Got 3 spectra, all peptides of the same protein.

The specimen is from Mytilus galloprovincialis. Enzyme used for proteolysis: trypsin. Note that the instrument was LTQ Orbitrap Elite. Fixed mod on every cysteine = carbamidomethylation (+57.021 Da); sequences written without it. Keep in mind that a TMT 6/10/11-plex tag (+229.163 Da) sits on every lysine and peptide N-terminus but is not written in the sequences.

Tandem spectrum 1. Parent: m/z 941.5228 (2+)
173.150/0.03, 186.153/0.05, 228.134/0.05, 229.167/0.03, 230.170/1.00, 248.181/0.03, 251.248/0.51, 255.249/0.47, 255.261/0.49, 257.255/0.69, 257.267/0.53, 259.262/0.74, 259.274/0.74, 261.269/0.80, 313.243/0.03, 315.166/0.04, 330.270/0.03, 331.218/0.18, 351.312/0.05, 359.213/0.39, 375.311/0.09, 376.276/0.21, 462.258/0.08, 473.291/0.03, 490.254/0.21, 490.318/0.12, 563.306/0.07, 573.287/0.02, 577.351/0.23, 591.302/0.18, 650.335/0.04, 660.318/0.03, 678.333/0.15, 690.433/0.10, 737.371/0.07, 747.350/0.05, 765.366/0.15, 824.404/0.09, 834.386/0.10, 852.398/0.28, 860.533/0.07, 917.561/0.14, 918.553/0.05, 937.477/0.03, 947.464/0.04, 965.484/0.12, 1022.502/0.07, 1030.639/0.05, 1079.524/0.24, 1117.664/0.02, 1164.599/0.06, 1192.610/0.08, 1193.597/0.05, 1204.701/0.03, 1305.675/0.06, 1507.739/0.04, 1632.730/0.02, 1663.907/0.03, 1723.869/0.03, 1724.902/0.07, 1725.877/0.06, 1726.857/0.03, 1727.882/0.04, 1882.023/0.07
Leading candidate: EMTSSSIGGLLSNK, confident, 99%
Labelled peaks:
  228.134 IGG internal
  230.170 whole tag
  315.166 LSN internal
  331.218 a1
  359.213 b1
  376.276 y1
  462.258 a2
  473.291 y2-17
  490.254 b2
  490.318 y2
  563.306 a3
  573.287 b3-18
  577.351 y3
  591.302 b3
  650.335 a4
  660.318 b4-18
  678.333 b4
  690.433 y4
  737.371 a5
  747.350 b5-18
  765.366 b5
  824.404 a6
  834.386 b6-18
  852.398 b6
  860.533 y6
  917.561 y7
  947.464 b7-18
  965.484 b7
  1022.502 b8
  1030.639 y8
  1079.524 b9
  1192.610 b10
  1204.701 y10
  1882.023 parent

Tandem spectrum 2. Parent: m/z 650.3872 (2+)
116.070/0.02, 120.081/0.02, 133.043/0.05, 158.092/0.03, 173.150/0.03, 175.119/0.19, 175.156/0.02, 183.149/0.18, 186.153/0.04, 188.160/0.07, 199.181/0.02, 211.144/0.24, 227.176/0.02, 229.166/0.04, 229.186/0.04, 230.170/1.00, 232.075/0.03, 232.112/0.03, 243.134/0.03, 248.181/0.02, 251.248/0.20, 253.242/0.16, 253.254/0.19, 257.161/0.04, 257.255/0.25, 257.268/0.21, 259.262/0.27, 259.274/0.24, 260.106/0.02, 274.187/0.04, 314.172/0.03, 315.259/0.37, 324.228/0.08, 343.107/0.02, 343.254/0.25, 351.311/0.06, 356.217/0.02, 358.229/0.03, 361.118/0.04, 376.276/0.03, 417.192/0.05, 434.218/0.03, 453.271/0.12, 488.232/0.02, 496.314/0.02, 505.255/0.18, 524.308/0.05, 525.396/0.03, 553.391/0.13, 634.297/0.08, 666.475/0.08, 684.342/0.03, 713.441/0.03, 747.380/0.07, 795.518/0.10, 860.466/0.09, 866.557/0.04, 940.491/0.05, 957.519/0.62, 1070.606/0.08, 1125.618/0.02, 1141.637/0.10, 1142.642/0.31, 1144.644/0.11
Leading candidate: LPLIEACVR, confident, 99%
Labelled peaks:
  133.043 immonium C(cam)
  158.092 y1-17
  175.119 y1
  230.170 whole tag
  257.161 y2-17
  274.187 y2
  314.172 IEA internal
  315.259 a1
  324.228 PLI internal
  343.107 EAC-18 internal
  343.254 b1
  356.217 LIE internal
  361.118 EAC internal
  417.192 y3-17
  434.218 y3
  453.271 PLIE internal
  488.232 y4-17
  505.255 y4
  524.308 PLIEA internal
  525.396 a3
  553.391 b3
  634.297 y5
  666.475 b4
  684.342 PLIEAC internal
  747.380 y6
  795.518 b5
  860.466 y7
  866.557 b6
  940.491 y8-17
  957.519 y8

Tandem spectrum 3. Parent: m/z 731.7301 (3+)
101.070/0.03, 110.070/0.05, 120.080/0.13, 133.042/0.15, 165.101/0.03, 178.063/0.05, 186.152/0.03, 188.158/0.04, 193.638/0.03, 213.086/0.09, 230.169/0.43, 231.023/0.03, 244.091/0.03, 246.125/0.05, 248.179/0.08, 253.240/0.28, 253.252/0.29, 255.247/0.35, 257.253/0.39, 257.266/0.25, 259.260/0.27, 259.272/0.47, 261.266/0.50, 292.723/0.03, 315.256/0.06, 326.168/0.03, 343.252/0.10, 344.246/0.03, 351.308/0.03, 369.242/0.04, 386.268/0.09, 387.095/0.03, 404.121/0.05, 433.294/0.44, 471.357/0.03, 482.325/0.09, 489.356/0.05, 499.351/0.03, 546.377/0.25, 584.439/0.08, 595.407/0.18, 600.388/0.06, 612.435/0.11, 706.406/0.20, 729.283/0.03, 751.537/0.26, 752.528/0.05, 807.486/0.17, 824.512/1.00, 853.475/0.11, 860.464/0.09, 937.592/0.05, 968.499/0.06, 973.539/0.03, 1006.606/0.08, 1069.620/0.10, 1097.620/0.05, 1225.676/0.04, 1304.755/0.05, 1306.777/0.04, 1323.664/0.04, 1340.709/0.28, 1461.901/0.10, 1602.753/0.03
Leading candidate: RLLPDICQDFCLGK, confident, 99%
Labelled peaks:
  101.070 immonium Q
  120.080 immonium F
  133.042 immonium C(cam)
  193.638 b1(2+)
  230.169 whole tag
  326.168 LPD internal
  386.268 b1
  404.121 CQD internal
  433.294 y2
  471.357 a2
  482.325 b2-17
  499.351 b2
  546.377 y3
  584.439 a3
  595.407 b3-17
  612.435 b3
  706.406 y4
  729.283 PDICQD internal
  807.486 b5-17
  824.512 b5
  853.475 y5
  937.592 b6
  968.499 y6
  1097.620 b7
  1225.676 b8
  1340.709 b9

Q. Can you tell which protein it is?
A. Uncharacterized protein (MGAL_10B022346, A0A8B6ETT5).

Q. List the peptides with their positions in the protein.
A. RLLPDICQDFCLGK (205-218), EMTSSSIGGLLSNK (302-315), LPLIEACVR (439-447).

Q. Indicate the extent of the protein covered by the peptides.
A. They cover 3% of the protein, 37 of its 1457 residues.